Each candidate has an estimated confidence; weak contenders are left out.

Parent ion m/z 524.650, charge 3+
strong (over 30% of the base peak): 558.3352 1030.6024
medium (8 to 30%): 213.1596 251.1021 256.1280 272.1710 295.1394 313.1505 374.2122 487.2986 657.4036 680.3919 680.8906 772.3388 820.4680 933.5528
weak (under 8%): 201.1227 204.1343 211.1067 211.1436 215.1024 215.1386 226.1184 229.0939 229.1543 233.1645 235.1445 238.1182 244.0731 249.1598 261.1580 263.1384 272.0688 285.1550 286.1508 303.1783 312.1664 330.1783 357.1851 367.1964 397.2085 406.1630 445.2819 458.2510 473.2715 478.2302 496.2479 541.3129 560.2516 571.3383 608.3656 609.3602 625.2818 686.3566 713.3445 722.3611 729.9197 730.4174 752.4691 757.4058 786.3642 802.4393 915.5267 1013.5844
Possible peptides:
- IVGSK(+57.02)PLYVALAQR (probable, 90%)
Modifications: carbamidomethylation on K5; Theoretical neutral mass: 1570.9195 Da; Matched intensity: 61%; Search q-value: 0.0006; Protein's organism: Homo sapiens; Order not shown by the fragments: G3-S4, Q13-R14
Peak assignments:
mz,ion
211.1436,int PL
213.1596,b2
235.1445,int YV-CO
263.1384,int YV
286.1508,y2-NH3
303.1783,y2
312.1664,int GSK(+57.02)-H2O
330.1783,int GSK(+57.02)
357.1851,y3-NH3
374.2122,y3
487.2986,y4
541.3129,y5-NH3
558.3352,y5
608.3656,y10++
657.4036,y6
680.3919,y12++
680.8906,y12++ 13C
729.9197,y13++
730.4174,y13++ 13C
752.4691,b7
820.4680,y7
915.5267,b8
933.5528,y8
1013.5844,y9-NH3
1030.6024,y9

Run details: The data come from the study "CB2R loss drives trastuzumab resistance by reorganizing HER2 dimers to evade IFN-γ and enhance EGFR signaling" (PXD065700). Source species: Homo sapiens. Sample details: strain: HEK293T; material: cells; genotype: wild type. The digestion used trypsin. The instrument in this experiment was Q Exactive; ions were fragmented by HCD.